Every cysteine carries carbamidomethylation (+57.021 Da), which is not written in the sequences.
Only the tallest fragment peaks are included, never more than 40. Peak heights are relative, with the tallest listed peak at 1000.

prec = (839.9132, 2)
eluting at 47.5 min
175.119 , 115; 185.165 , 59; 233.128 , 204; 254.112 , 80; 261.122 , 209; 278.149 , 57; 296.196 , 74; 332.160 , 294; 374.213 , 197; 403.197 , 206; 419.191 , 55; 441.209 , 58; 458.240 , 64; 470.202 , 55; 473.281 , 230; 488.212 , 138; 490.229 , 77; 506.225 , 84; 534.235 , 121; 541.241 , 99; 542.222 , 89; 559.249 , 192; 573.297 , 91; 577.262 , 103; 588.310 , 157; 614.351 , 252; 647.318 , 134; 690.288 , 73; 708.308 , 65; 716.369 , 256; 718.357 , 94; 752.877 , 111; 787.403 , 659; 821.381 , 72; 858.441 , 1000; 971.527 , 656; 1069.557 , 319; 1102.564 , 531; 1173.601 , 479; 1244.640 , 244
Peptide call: SSPYAAMLAAQDVAQR, secure
Formula: C71H115N21O24S | Precursor mass error: -1.6 ppm | Cleavages seen: 12 of 15 | Organism: Homo sapiens | Precursor neutral mass: 1677.812 Da
Identified fragments:
175.119 , 115 y1+; 185.165 , 59 unassigned; 233.128 , 204 internal PY-CO; 254.112 , 80 b3-H2O+; 261.122 , 209 internal PY; 278.149 , 57 unassigned; 296.196 , 74 unassigned; 332.160 , 294 internal PYA; 374.213 , 197 y3+; 403.197 , 206 internal PYAA; 419.191 , 55 internal SPYA; 441.209 , 58 unassigned; 458.240 , 64 unassigned; 470.202 , 55 unassigned; 473.281 , 230 y4+; 488.212 , 138 b5-H2O+; 490.229 , 77 unassigned; 506.225 , 84 b5+; 534.235 , 121 internal PYAAM; 541.241 , 99 unassigned; 542.222 , 89 unassigned; 559.249 , 192 b6-H2O+; 573.297 , 91 unassigned; 577.262 , 103 b6+; 588.310 , 157 y5+; 614.351 , 252 unassigned; 647.318 , 134 internal PYAAML; 690.288 , 73 b7-H2O+; 708.308 , 65 b7+; 716.369 , 256 y6+; 718.357 , 94 unassigned; 752.877 , 111 y14++; 787.403 , 659 y7+; 821.381 , 72 b8+; 858.441 , 1000 y8+; 971.527 , 656 y9+; 1069.557 , 319 unassigned; 1102.564 , 531 y10+; 1173.601 , 479 y11+; 1244.640 , 244 y12+

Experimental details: Source organism: Homo sapiens. Tandem mass spectra were obtained by HCD.